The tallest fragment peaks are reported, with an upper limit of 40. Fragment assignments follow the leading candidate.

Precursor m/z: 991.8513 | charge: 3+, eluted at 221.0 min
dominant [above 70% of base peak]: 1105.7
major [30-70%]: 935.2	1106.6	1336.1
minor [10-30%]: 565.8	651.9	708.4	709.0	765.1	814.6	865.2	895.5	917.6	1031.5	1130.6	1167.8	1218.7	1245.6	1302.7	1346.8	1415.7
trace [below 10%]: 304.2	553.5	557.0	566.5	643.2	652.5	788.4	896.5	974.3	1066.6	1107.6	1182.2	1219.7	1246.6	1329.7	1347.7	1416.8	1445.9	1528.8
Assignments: {"y2 +ER": 304.2, "y7": 895.5, "y9 +PL": 1105.7, "y9++": 553.5, "y10 +L": 1218.7, "y11 +Q": 1346.8, "y12 +V": 1445.9, "y15++ +GLL": 865.2, "b5": 788.4, "b6 +E": 917.6, "b7 +N": 1031.5, "b8 +V": 1130.6, "b8++": 565.8, "b9 +D": 1245.6, "b10 +G": 1302.7, "b10++": 651.9, "b11 +L": 1415.7, "b11++": 708.4, "b12 +L": 1528.8, "b12++": 765.1, "b13++ +V": 814.6, "b15++ +QL": 935.2, "b22++": 1336.1, "y11-NH3": 1329.7, "y7 isotope": 896.5, "y9 isotope": 1106.6, "y10 isotope": 1219.7, "b9 isotope": 1246.6, "y11 isotope": 1347.7, "b11 isotope": 1416.8}
Proposed sequence: [TMT6plex]-TLNDDENVDGLLVQLPLPEHIDER [99%]
Mods: a TMT 6/10/11-plex tag on the N-terminus
Formula: C126[13C]4H210N33[15N]O45
Theoretical neutral mass: 2972.5294 Da
Mass error: +0.9 ppm
Intensity explained: 87%
Backbone bonds with an ion: 13 of 23
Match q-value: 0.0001
Residues the ladder does not order: T1-D5, P16-L17, P18-D22, E23-R24

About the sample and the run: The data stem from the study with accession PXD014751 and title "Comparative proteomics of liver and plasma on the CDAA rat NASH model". The sample comes from Rattus norvegicus. Sample conditions: strain: Han Wistar (RjHan:WI); time: 12 weeks on diet; diet: CDAA and CSAA animals mixed in one TMT plex. The digesting enzyme was trypsin. Acquired on Orbitrap Fusion Lumos with CID. Fragments were measured at unit resolution, so match them within 0.5 m/z.